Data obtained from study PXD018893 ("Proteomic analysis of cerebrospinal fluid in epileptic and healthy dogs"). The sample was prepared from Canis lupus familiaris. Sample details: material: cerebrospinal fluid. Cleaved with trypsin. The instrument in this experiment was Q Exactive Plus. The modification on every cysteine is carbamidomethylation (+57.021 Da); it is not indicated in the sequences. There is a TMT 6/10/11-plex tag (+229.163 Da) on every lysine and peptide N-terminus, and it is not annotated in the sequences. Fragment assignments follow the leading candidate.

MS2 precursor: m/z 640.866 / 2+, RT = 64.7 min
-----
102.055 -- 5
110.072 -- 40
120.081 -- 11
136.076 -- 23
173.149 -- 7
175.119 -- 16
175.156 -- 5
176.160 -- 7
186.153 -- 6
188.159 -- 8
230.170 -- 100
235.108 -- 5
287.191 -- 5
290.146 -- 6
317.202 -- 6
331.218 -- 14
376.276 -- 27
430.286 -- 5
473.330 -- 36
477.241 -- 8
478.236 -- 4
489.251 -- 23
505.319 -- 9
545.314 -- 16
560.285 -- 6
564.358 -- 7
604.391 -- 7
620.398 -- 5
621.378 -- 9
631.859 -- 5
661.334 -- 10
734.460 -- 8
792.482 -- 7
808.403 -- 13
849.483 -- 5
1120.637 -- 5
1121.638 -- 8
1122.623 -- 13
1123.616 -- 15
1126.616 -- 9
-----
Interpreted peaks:
mz,ion
120.081,imm F
230.170,tag ion
317.202,b1
376.276,y1
473.330,y2
489.251,b3
560.285,b4
620.398,y3
631.859,p-H2O^2
661.334,b5
792.482,y5
808.403,b6
Proposed sequence: SGDATFPK, almost certain, 99%
Modified residues: only the fixed ones
Theoretical neutral mass: 1279.7178 Da
Matched intensity: 47%
Backbone bonds with an ion: 6 of 7
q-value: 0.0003
Probable co-eluting peptide: TVDIGSTK (2+, m/z 639.89): b2 430.286, b3 545.314, y3 564.358, y4 621.378, y5 734.460, y6 849.483